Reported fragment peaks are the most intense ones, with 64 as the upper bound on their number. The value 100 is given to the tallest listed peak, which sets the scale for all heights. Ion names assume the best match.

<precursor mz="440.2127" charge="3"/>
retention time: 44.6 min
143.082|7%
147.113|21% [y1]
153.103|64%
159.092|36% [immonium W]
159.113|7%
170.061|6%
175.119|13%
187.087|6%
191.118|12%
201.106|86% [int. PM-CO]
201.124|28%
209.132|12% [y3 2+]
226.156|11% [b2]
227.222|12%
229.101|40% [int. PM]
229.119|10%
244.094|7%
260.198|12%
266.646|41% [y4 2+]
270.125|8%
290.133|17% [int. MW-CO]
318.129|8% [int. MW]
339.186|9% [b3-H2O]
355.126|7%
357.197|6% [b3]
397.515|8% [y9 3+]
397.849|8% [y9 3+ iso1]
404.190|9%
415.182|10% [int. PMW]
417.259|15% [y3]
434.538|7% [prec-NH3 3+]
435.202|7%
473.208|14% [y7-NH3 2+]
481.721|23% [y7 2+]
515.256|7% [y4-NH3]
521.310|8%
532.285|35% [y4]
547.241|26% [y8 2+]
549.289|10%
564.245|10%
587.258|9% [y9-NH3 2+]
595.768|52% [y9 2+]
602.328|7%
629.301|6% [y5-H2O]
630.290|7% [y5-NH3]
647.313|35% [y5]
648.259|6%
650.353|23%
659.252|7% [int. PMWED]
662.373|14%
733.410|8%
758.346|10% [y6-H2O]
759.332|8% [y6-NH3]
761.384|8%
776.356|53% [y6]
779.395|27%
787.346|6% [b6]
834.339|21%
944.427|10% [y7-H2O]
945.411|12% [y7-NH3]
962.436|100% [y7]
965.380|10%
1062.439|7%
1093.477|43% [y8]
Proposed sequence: KPMWEDDRNK (99%)
Modifications: none
Error: +2.0 ppm
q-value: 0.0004
Taxon: Danio rerio
Order not fixed by the main ion series: R8-N9

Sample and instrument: Sample from Danio rerio. Proteins were proteolysed with trypsin. The fragments were produced by HCD.